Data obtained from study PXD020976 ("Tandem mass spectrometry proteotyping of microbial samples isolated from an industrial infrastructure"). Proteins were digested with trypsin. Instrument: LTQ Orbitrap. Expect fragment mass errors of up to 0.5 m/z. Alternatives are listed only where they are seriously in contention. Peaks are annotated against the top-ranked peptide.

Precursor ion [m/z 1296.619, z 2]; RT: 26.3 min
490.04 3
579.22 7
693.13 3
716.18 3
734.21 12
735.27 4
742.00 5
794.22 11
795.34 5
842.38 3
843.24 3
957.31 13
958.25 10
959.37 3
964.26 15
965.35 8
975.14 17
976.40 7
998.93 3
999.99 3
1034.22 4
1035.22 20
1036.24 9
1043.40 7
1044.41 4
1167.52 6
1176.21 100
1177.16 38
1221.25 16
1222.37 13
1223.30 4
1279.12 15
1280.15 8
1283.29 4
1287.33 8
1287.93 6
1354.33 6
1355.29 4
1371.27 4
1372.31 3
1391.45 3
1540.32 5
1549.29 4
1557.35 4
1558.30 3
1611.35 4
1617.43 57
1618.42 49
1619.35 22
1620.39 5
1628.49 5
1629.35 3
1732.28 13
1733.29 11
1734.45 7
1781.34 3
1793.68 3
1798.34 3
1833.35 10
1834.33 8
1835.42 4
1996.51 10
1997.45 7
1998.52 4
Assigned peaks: 693.13 y5; 794.22 y6; 964.26 y8; 1035.22 y9; 1221.25 y10; 1391.45 y12; 1617.43 y14; 1833.35 y16; 1996.51 y17; 998.93 y17^2+; 1034.22 y18^2+; 1176.21 y21^2+; 975.14 b9; 1371.27 b13; 1557.35 b14; 1628.49 b15; 579.22 b6-17; 742.00 b7-17; 843.24 b8-17; 957.31 b9-18; 1283.29 b12-17; 1354.33 b13-17; 1540.32 b14-17; 1611.35 b15-17; 1287.33 prec-18^2+; 795.34 y6 isotope; 965.35 y8 isotope; 1036.24 y9 isotope; 1222.37 y10 isotope; 1355.29 b13-17 isotope; 1372.31 b13 isotope; 1558.30 b14 isotope; 1618.42 y14 isotope; 1629.35 b15 isotope; 1834.33 y16 isotope; 1997.45 y17 isotope
Ranked matches:
* QIPSVAYTDPEVAWAGLTEEQC[Carbamidomethyl]K | 99%
Modifications: carbamidomethylation on C22; Theoretical neutral mass: 2591.2214 Da; Share of listed intensity explained: 67%; Cleavages seen: 11 of 22; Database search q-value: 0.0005; Measured neutral mass: 2591.223 Da; Stretches of unproven order: Q1-I2, P3-V5, T8-D9, P10-E11, V12-A13, G16-L17, E19-K23